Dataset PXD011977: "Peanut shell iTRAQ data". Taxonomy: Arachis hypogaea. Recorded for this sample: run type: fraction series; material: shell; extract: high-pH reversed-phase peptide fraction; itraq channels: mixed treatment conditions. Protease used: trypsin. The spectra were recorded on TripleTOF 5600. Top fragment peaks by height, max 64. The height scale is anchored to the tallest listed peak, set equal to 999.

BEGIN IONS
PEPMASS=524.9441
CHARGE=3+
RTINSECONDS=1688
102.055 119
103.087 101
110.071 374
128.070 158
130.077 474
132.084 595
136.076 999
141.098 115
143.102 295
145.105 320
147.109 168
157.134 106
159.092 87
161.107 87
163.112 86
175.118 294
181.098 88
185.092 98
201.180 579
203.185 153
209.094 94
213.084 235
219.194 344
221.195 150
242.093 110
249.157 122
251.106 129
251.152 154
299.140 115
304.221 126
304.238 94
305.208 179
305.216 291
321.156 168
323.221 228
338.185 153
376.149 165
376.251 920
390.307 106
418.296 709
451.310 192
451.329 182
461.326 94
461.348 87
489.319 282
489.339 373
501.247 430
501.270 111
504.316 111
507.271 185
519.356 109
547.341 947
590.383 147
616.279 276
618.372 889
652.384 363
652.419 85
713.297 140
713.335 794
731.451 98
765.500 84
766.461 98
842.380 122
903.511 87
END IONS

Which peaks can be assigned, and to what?
* 175.118 = y1
* 338.185 = y2
* 501.247 = y3
* 616.279 = y4
* 713.335 = y5
* 842.380 = y6
* 418.296 = b1
* 547.341 = b2
* 618.372 = b3
* 731.451 = b4
* 321.156 = y2-NH3
* 390.307 = a1
* 590.383 = a3
* 376.149 = int(PDY)
* 102.055 = imm(E)
* 136.076 = imm(Y)
* 305.216 = whole tag

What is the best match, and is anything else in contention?
(itraq8)-LEAIEPDYYR (0.99)

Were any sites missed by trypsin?
Zero missed sites.

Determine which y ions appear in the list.
y1, y2, y3, y4, y5 and y6.

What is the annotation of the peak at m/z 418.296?
Identity of m/z 418.296: b1 - the first residue (L), charge 1+.